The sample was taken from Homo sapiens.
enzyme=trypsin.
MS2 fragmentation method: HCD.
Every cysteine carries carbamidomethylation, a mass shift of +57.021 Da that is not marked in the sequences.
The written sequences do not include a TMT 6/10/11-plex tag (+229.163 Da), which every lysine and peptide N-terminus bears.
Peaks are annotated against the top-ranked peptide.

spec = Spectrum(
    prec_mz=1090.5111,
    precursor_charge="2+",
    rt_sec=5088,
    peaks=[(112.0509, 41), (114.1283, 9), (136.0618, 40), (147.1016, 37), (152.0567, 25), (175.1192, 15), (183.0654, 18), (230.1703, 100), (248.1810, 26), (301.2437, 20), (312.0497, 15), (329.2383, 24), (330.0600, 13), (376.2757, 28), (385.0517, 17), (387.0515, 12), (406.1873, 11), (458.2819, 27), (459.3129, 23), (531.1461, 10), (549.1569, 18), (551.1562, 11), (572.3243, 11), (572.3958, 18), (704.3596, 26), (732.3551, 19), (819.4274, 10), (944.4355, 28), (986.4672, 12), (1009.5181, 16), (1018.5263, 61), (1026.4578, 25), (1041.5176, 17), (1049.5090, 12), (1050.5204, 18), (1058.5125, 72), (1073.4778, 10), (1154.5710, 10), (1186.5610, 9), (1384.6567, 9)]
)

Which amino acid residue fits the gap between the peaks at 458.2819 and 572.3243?
The spacing of 114.0424 matches asparagine (N), whose residue mass is 114.0429.

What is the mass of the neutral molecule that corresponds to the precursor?
Mass (neutral) 2179.008 Da, computed as (m/z − 1.00728) × 2.

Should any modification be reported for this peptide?
Yes, it has phosphorylation on Y9 and oxidation on M12.

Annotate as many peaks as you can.
376.2757 (y_1 +K), 329.2383 (b_1 +V), 458.2819 (b_2 +E), 572.3243 (b_3 +N), 732.3551 (b_4 +C), 944.4355 (b_6 +PD), 1073.4778 (b_7 +E), 1186.5610 (b_8 +L), 459.3129 (y_2-CH4SO), 572.3958 (y_3-CH4SO), 1384.6567 (y_9-CH4SO), 301.2437 (a_1), 704.3596 (a_4), 1041.5176 (p-H3PO4(2+)), 1058.5125 (p-CH4SO(2+)), 230.1703 (whole tag)

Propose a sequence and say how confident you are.
VENCPDELY[+79.9663]DIM[+15.9949]K [very strong, 99%]

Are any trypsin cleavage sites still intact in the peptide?
No, none.